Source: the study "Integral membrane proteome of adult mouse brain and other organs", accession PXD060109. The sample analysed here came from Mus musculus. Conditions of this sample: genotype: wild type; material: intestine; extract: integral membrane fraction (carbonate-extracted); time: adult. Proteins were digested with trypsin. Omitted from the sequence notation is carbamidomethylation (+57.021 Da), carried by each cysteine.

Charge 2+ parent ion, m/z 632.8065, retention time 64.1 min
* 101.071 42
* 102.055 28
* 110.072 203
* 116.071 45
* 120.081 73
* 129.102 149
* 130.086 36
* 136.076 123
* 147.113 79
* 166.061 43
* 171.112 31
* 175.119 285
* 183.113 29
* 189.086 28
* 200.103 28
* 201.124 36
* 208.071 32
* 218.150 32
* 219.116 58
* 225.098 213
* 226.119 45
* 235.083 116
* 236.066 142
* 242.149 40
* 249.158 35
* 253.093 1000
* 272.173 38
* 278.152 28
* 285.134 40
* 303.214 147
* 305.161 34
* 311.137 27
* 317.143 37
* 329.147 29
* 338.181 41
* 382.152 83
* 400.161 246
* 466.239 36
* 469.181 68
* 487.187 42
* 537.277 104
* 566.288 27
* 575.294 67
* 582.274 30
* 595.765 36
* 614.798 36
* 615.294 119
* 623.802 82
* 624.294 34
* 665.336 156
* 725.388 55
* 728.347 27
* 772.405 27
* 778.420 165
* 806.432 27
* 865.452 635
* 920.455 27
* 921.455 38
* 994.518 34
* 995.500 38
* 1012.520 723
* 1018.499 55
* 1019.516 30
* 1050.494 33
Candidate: DHFSLQAQYR (99%)
Modified residues: none; Precursor mass error: -0.9 ppm; Matched intensity: 74%; Cleavages seen: 9 of 9; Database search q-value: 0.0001; Source protein: Apolipoprotein B-100 (Apob, E9Q414); Protein's organism: Mus musculus; Observed mass: 1263.598 Da; Residues the ladder does not order: none
Assignments:
| m/z | ion |
|---|---|
| 101.071 | imm(Q) |
| 110.072 | imm(H) |
| 120.081 | imm(F) |
| 136.076 | imm(Y) |
| 175.119 | y1 |
| 183.113 | internal SL-H2O |
| 200.103 | internal QA |
| 201.124 | internal SL |
| 225.098 | a2 |
| 235.083 | b2-H2O |
| 242.149 | internal LQ |
| 253.093 | b2 |
| 285.134 | internal HF |
| 338.181 | y2 |
| 382.152 | b3-H2O |
| 400.161 | b3 |
| 466.239 | y3 |
| 469.181 | b4-H2O |
| 537.277 | y4 |
| 566.288 | y9-H2O++ |
| 575.294 | y9++ |
| 623.802 | parent-H2O++ |
| 624.294 | parent-NH3++ |
| 665.336 | y5 |
| 778.420 | y6 |
| 865.452 | y7 |
| 994.518 | y8-H2O |
| 995.500 | y8-NH3 |
| 1012.520 | y8 |